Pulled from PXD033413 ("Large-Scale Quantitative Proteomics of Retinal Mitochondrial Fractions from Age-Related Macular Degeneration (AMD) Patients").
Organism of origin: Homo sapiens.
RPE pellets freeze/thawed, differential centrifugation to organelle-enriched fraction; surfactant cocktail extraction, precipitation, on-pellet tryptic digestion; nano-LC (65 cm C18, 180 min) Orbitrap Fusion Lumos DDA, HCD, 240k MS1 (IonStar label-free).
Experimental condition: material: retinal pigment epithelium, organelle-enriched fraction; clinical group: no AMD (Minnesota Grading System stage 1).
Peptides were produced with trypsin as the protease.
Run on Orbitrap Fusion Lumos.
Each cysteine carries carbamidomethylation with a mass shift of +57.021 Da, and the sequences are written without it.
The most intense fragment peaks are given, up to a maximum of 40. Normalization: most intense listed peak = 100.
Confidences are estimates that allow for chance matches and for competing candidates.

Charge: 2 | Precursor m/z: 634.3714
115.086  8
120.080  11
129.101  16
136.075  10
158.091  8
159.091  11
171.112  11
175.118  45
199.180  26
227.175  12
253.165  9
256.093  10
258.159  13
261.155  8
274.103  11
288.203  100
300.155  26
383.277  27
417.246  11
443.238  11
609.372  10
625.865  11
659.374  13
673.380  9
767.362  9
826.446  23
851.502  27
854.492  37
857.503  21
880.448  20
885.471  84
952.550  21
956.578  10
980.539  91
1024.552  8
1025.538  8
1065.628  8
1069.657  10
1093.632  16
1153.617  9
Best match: LLRPELEELR
Confidence: very strong, 99%
Mods: none | Formula: C56H98N16O17 | Monoisotopic mass: 1266.7296 Da | Mass error: -1.1 ppm | Intensity explained: 64% | Species: Homo sapiens | Neutral mass: 1266.728 Da | Cleavage: one end was not made by the enzyme | Residues whose order the peaks leave open: P4-E5, L6-E7
Labelled peaks: 158.091 (y1-NH3) | 175.118 (y1) | 199.180 (a2) | 227.175 (b2) | 288.203 (y2) | 383.277 (b3) | 417.246 (y3) | 443.238 (y7²⁺) | 609.372 (b5) | 625.865 (precursor-NH3²⁺) | 659.374 (y5) | 851.502 (b7) | 885.471 (y7) | 952.550 (a8) | 980.539 (b8) | 1024.552 (y8-NH3) | 1065.628 (a9) | 1093.632 (b9)